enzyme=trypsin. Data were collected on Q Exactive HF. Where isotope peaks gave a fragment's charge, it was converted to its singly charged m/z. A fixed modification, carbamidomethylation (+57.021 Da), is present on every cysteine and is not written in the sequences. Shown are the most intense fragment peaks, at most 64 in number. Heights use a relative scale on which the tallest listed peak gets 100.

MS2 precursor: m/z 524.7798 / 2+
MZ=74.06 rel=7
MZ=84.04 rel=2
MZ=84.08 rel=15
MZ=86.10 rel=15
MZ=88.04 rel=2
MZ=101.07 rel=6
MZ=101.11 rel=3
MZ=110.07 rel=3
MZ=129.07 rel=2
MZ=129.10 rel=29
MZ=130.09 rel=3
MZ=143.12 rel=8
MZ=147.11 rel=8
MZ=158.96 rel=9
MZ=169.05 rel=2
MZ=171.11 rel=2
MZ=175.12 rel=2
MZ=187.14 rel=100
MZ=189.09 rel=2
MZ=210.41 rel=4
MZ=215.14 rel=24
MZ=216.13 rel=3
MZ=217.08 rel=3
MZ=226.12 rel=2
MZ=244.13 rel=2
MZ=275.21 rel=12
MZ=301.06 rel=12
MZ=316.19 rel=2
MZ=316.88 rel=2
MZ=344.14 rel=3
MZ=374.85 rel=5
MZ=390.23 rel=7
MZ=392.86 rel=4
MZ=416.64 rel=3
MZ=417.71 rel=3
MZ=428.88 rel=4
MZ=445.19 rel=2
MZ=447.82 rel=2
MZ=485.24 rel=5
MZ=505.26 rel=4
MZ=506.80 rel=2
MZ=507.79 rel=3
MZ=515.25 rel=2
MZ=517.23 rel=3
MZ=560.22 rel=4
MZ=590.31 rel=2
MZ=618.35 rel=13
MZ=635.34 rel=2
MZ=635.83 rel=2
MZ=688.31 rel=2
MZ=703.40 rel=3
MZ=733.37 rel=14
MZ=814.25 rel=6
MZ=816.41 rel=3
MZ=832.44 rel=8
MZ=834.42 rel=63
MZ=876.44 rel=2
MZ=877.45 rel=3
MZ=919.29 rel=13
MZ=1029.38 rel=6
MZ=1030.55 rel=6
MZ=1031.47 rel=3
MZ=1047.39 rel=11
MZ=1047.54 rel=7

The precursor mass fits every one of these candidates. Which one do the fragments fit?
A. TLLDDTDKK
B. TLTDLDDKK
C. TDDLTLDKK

B. Matches (b and y ions) = 6 for A, 10 for B and 5 for C.

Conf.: 99%
Peak labels:
* 74.06 = a1
* 84.08 = imm(K-NH3)
* 86.10 = imm(L/I)
* 88.04 = imm(D)
* 101.11 = imm(K)
* 129.10 = y1-H2O
* 130.09 = y1-NH3
* 147.11 = y1
* 187.14 = a2
* 189.09 = internal-TD-CO
* 215.14 = b2
* 217.08 = internal-TD
* 244.13 = y4-H2O^2
* 275.21 = y2
* 316.19 = b3
* 344.14 = internal-DLD
* 390.23 = y3
* 417.71 = y7^2
* 445.19 = internal-TDLD
* 505.26 = y4
* 618.35 = y5
* 733.37 = y6
* 816.41 = y7-H2O
* 834.42 = y7